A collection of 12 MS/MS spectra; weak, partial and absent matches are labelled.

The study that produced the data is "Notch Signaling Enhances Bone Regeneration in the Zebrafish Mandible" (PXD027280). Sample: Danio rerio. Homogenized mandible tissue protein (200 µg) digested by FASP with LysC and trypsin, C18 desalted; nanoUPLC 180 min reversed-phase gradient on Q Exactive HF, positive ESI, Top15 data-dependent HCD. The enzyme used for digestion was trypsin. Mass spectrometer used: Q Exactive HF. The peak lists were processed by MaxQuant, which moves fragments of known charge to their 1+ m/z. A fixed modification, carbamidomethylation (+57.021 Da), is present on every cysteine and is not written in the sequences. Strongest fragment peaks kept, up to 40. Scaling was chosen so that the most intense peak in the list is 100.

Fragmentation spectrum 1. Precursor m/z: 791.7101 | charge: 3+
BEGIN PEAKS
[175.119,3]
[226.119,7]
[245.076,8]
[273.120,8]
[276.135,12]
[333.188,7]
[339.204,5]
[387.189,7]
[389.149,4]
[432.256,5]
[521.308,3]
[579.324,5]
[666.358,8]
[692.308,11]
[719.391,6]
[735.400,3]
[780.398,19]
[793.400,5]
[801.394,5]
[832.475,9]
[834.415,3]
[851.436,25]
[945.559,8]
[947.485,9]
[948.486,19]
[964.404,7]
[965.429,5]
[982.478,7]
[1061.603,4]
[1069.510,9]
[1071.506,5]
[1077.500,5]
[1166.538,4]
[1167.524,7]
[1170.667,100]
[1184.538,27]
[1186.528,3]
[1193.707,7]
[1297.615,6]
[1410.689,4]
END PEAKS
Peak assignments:
- y(4), 521.308
- y(6), 735.400
- y(8), 947.485
- b(2), 276.135
- y(8) M+1, 948.486
Sequences that fit: {"FQMPSFSGPNISMPDVDFNIK with an M+2 precursor": 0.60}

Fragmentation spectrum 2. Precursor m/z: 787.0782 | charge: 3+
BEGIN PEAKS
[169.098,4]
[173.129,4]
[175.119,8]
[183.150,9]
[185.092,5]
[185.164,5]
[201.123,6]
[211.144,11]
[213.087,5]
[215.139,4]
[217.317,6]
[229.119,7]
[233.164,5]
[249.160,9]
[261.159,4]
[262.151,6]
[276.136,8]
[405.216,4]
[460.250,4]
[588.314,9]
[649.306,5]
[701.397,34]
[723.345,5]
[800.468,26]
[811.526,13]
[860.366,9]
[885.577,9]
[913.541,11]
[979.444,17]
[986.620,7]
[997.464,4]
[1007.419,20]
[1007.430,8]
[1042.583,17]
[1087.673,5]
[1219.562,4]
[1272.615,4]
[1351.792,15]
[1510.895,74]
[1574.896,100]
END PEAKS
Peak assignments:
- y(1), 175.119
- y(4), 460.250
- y(5), 588.314
- y(6), 701.397
- y(7), 800.468
- y(8), 913.541
- y(9), 1042.583
- y(12), 1351.792
- b(7), 860.366
- b(8), 1007.430
- b(12)²⁺, 723.345
- a(8), 979.444
Sequences that fit: {"RTEMNNNFPLVELVIQDAVR with an M+1 precursor": 0.90}
Share of listed intensity explained: 32%
Species: Danio rerio
Order not shown by the fragments: R1-N7, P9-V11, D17-V19

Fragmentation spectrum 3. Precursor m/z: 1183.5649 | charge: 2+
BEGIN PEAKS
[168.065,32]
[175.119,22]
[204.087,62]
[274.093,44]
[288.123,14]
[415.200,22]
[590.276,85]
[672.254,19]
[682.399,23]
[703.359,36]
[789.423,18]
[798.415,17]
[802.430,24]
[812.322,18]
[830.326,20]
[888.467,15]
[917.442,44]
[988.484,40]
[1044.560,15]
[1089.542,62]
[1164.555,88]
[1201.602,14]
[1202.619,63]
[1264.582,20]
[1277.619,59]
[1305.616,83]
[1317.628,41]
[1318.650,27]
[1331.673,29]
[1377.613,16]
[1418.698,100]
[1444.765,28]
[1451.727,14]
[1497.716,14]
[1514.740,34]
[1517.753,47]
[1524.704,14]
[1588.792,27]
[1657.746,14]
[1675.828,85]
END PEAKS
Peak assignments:
- y(5), 590.276
- y(6), 703.359
- y(7), 802.430
- y(8), 917.442
- y(9), 988.484
- y(10), 1089.542
- y(11), 1202.619
- y(12), 1317.628
- y(13), 1418.698
- y(14), 1517.753
- y(15), 1588.792
- y(16), 1675.828
- b(13), 1377.613
- b(6)-H2O, 672.254
- b(8)-H2O, 830.326
Sequences that fit: {"DTGETWSAVTDLTADVIGEQEK with an M+1 precursor": 0.90}
Share of listed intensity explained: 49%
Species: Danio rerio
Order not shown by the fragments: D1-W6, G18-K22

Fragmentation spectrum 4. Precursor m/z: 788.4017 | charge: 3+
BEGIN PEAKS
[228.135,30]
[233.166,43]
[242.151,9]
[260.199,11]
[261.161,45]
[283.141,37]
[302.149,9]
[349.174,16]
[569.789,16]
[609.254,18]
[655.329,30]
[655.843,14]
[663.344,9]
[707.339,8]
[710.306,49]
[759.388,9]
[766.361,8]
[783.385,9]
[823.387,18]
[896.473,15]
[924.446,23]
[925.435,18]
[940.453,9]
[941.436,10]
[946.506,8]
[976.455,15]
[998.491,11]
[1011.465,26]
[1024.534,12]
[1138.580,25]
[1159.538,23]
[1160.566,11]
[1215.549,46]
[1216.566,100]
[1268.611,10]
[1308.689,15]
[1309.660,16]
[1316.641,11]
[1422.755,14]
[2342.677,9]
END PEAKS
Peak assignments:
- y(3), 349.174
- y(5), 609.254
- y(6), 710.306
- y(7), 823.387
- y(8), 924.446
- y(9), 1011.465
- y(11), 1215.549
- b(2), 242.151
- b(14)-NH3, 1422.755
- internal-NPA, 283.141
Sequences that fit: {"LQNLGINPANIGFSTLTMESDK": 0.90}
Share of listed intensity explained: 32%
Cleavage: one end was not made by the enzyme
Order not shown by the fragments: L1-Q2, N3-I11, G12-F13, M18-E19, S20-K22

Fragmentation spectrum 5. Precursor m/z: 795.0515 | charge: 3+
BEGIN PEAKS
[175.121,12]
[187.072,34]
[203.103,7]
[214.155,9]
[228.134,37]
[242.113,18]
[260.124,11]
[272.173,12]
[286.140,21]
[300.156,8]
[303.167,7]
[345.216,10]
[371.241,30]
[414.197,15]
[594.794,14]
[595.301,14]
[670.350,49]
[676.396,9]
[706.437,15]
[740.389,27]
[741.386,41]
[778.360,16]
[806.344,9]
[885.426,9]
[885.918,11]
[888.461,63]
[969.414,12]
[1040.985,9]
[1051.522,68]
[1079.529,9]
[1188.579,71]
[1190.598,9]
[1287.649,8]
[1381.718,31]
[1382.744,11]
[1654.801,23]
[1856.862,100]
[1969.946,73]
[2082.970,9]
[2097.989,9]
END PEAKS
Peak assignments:
- y(1), 175.121
- y(2), 272.173
- y(3), 371.241
- y(6), 670.350
- y(7), 741.386
- y(8), 888.461
- y(9), 1051.522
- y(10), 1188.579
- y(10)²⁺, 594.794
- y(11), 1287.649
- y(14), 1654.801
- y(15)²⁺, 885.426
- y(16), 1856.862
- y(17), 1969.946
- y(18), 2097.989
- b(2), 187.072
- b(3), 286.140
- b(4), 414.197
- y(18)-NH3²⁺, 1040.985
- internal-VQ, 228.134
- y(10)²⁺ M+1, 595.301
Sequences that fit: {"GEVQISN[Deamidated]GYFVHYFAPSDVPR": 0.98}
Share of listed intensity explained: 75%
Species: Danio rerio
Order not shown by the fragments: G1-E2, G8-F10, P16-D18

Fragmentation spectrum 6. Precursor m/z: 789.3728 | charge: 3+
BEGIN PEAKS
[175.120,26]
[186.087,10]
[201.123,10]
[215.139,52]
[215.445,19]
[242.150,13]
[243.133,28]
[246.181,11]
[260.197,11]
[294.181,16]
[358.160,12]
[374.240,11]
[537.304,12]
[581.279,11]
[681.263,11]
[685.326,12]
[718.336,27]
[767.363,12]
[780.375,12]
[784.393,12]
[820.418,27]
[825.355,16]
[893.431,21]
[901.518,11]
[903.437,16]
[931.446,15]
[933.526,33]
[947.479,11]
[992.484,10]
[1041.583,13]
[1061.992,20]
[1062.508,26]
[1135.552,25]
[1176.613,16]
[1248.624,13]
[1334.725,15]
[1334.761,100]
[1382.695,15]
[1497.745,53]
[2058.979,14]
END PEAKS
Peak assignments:
- y(2), 260.197
- y(3), 374.240
- y(4), 537.304
- b(2), 243.133
- b(3), 358.160
- a(2), 215.139
Sequences that fit: {"IEDM[Oxidation]AMMTHLN[Deamidated]EPSVLYNLK": 0.20, "IEDMAM[Oxidation]MTHLN[Deamidated]EPSVLYNLK": 0.10, "IEDMAMM[Oxidation]THLN[Deamidated]EPSVLYNLK": 0.10}
The site of the modification is ambiguous.

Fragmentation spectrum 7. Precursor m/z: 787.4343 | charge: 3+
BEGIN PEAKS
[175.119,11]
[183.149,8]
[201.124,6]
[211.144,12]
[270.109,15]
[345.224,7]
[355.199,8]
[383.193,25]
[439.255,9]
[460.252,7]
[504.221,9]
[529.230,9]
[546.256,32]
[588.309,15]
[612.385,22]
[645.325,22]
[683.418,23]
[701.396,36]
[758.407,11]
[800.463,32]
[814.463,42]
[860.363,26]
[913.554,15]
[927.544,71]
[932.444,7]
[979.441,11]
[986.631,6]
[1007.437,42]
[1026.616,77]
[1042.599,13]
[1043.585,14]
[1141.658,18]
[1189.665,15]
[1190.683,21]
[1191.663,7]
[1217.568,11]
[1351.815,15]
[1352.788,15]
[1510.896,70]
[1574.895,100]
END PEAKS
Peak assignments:
- y(1), 175.119
- y(5), 612.385
- y(6), 683.418
- y(7), 814.463
- y(8), 927.544
- y(9), 1026.616
- y(10), 1189.665
Sequences that fit: {"SSALLTLCDPLYVLMAPNLLR": 0.90}
Share of listed intensity explained: 28%
Species: Danio rerio
Cleavage: one end was not made by the enzyme
Order not shown by the fragments: S1-L11, P17-L20

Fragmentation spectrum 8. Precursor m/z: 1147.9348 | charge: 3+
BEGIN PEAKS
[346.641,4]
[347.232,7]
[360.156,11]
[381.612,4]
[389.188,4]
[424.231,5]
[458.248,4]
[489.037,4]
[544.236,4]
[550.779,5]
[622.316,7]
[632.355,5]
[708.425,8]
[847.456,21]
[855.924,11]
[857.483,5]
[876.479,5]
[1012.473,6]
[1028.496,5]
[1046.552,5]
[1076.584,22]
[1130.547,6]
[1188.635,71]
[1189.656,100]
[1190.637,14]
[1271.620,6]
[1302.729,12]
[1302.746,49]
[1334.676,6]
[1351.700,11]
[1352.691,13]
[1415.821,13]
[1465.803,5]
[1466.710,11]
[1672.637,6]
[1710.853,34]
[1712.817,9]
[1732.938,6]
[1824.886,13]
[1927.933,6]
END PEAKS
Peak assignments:
- y(3), 347.232
- y(6), 632.355
- y(8), 847.456
- y(11), 1188.635
- y(12), 1351.700
- y(13), 1466.710
- y(15), 1710.853
- y(15)²⁺, 855.924
- y(16), 1824.886
- b(4), 424.231
- b(8), 876.479
- b(10), 1076.584
- b(11), 1189.656
- b(12), 1302.746
- b(13), 1415.821
- b(13)²⁺, 708.425
- y(12)-NH3, 1334.676
- b(16)-H2O²⁺, 857.483
- internal-PFD, 360.156
Sequences that fit: {"TGHKPELLEALLITTNPFDYPMISQGEVTVK": 0.90}
Share of listed intensity explained: 75%
Species: Danio rerio
Cleavage: one end was not made by the enzyme
Order not shown by the fragments: T1-K4, P5-L8, E9-A10, P17-F18, P21-I23, S24-Q25, G26-V28, T29-K31

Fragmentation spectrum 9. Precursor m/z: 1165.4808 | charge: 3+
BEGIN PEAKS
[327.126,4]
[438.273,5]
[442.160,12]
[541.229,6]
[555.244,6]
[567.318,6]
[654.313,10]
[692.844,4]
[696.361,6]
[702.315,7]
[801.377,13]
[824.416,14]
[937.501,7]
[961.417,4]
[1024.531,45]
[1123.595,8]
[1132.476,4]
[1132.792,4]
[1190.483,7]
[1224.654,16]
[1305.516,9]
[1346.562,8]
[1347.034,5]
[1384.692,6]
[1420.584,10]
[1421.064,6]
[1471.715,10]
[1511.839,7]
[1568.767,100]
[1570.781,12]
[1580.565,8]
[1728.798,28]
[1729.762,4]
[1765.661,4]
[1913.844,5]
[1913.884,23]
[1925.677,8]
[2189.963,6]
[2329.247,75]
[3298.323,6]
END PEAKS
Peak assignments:
- y(3), 438.273
- y(4), 567.318
- y(5), 696.361
- y(6), 824.416
- y(7), 937.501
- y(8), 1024.531
- y(9), 1123.595
- y(10), 1224.654
- y(11), 1384.692
- y(11)²⁺, 692.844
- y(12), 1471.715
- y(13), 1568.767
- y(14), 1728.798
- y(16), 1913.884
- y(22)²⁺, 1347.034
- y(23)²⁺, 1420.584
- b(5), 541.229
- b(6), 654.313
- b(7), 801.377
- b(8), 961.417
- b(10), 1190.483
- b(11), 1305.516
- b(13), 1580.565
- b(15), 1765.661
- b(16), 1925.677
- internal-PDND, 442.160
- internal-PDNDL, 555.244
- internal-PDNDLF, 702.315
Sequences that fit: {"VPDNDLFCNDDCN[Deamidated]GQCPSCTVSLQEEYKK with an M+1 precursor": 0.90}
Share of listed intensity explained: 73%
Species: Danio rerio
Order not shown by the fragments: V1-D5, N9-D10, C12-N13, G14-Q15, Y27-K29

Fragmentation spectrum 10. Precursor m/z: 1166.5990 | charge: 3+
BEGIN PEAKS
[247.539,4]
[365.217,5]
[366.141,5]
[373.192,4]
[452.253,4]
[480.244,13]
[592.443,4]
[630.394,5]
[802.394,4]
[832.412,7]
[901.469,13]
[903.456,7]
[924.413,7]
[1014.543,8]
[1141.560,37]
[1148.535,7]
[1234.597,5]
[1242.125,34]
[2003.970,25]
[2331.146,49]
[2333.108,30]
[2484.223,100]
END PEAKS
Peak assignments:
- y(16)²⁺, 903.456
- y(18), 2003.970
- y(23)²⁺, 1242.125
- b(7), 802.394
- b(8), 901.469
- b(9), 1014.543
- internal-PPDAV, 480.244
Sequences that fit: {"AVEEPLYVLPPDAVPTPNLGYSSDQNHISFVK with an M+1 precursor": 0.60}

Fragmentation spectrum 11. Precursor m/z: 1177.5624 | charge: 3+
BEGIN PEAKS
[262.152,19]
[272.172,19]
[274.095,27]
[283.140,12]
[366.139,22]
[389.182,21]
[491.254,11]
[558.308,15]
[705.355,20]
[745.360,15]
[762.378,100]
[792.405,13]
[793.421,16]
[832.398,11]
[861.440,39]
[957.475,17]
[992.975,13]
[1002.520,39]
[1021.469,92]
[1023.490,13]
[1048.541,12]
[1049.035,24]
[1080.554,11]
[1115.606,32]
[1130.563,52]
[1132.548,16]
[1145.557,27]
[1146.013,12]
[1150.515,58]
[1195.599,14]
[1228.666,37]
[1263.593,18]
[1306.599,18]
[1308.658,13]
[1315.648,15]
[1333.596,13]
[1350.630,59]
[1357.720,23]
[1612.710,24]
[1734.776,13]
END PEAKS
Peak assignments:
- y(2), 262.152
- y(6), 705.355
- y(7), 762.378
- y(8), 861.440
- y(9), 1021.469
- y(10), 1150.515
- y(11), 1263.593
- y(12), 1350.630
- y(14), 1612.710
- b(9), 1002.520
- b(10), 1115.606
- b(10)²⁺, 558.308
- b(12), 1357.720
- y(12)-NH3, 1333.596
Sequences that fit: {"AYNKPISEVLIEMTN[Deamidated]GGVDFSLECVGNTEVSR with an M+1 precursor": 0.75}

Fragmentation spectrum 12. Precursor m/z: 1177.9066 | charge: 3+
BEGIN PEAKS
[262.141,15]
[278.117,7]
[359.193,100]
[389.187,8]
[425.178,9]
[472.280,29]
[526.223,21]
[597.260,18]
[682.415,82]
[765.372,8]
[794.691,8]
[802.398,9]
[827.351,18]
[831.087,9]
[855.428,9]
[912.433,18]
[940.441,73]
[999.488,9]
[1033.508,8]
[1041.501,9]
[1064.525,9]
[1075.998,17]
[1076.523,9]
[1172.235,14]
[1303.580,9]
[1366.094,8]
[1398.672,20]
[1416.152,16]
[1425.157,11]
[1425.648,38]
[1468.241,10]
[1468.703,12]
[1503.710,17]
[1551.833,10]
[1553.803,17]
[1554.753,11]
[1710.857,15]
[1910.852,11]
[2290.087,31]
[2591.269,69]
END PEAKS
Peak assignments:
- y(2), 262.141
- y(3), 359.193
- y(4), 472.280
- y(6), 682.415
- y(9), 1041.501
- y(14), 1551.833
- y(23), 2591.269
- y(28)²⁺, 1553.803
- b(4), 425.178
- b(5), 526.223
- b(6), 597.260
- b(8), 827.351
- b(9), 940.441
- b(26)²⁺, 1425.157
- b(26)-H2O²⁺, 1416.152
- b(26)²⁺ M+1, 1425.648
Sequences that fit: {"AESHTATEIPAEFCHGIQGILNLDEDPILPDK with an M+1 precursor": 0.55, "AESHTATEIPAEFCHGIQ[Deamidated]GILNLDEDPILPDK": 0.35}
Deamidation and a 13C precursor both add about 1 Da.
Species: Danio rerio